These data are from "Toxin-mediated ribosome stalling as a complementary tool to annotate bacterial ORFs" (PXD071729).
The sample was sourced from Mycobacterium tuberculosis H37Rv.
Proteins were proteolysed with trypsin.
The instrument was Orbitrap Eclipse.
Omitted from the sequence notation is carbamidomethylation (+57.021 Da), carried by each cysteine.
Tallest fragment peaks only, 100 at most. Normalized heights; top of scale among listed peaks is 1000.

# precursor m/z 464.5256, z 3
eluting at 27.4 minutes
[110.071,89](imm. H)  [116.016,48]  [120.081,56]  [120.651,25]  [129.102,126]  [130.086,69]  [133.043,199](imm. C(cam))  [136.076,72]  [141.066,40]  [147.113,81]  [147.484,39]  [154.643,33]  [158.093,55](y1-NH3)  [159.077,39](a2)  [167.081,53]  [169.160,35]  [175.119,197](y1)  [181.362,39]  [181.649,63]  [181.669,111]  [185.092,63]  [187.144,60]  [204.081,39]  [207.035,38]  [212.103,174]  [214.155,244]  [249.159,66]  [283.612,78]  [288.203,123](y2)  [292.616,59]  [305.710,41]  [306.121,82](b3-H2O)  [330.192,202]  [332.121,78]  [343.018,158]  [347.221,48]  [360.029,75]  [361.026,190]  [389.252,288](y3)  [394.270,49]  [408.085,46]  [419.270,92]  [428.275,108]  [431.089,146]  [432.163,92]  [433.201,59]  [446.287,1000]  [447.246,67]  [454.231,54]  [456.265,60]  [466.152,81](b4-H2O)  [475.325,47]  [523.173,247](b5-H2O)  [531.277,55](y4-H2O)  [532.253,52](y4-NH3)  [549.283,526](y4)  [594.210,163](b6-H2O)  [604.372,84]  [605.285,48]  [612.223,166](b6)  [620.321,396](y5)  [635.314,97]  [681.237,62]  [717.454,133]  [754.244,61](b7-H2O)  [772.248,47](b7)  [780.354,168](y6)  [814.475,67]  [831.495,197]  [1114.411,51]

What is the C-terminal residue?
Arginine, symbol R.

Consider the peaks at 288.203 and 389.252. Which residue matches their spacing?
A difference of 101.049 is observed; it matches threonine (T), residue mass 101.048.

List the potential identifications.
* EGHCGACACTLR | 0.99

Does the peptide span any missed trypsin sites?
No missed cleavages.

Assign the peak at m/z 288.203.
The peak at m/z 288.203 is assigned to y2, which represents the last 2 residues (LR), charge 1+.

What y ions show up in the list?
y1, y2, y3, y4, y5 and y6.